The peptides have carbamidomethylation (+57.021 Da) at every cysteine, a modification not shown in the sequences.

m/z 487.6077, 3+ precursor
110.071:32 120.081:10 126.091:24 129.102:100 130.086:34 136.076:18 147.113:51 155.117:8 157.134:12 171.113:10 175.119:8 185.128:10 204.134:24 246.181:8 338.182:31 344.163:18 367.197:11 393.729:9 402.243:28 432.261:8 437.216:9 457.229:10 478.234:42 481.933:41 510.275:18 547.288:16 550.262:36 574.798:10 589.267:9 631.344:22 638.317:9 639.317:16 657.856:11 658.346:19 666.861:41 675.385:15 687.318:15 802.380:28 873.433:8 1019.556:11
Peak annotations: 147.11 -> y1, 246.18 -> y2, 432.26 -> y3, 547.29 -> y4, 675.39 -> y5, 402.24 -> y6^2, 1019.56 -> y8, 510.28 -> y8^2, 574.80 -> y9^2, 631.34 -> y10^2, 666.86 -> y11^2, 658.35 -> b6, 657.86 -> b11^2, 129.10 -> y1-H2O, 130.09 -> y1-NH3, 481.93 -> p-NH3^3, 157.13 -> internal AL-CO, 185.13 -> internal AL
Match: KALETDKKDWVK (near certain)
Modified residues: none
Precursor error: -1.5 ppm
Cleavages seen: 10 of 11
From protein: Exocyst complex component 3 (EXOC3, O60645)
Measured neutral mass: 1459.801 Da
Order not shown by the fragments: T5-D6

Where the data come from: Source species: Homo sapiens. The proteins underwent trypsin digestion. The spectra were recorded with HCD fragmentation.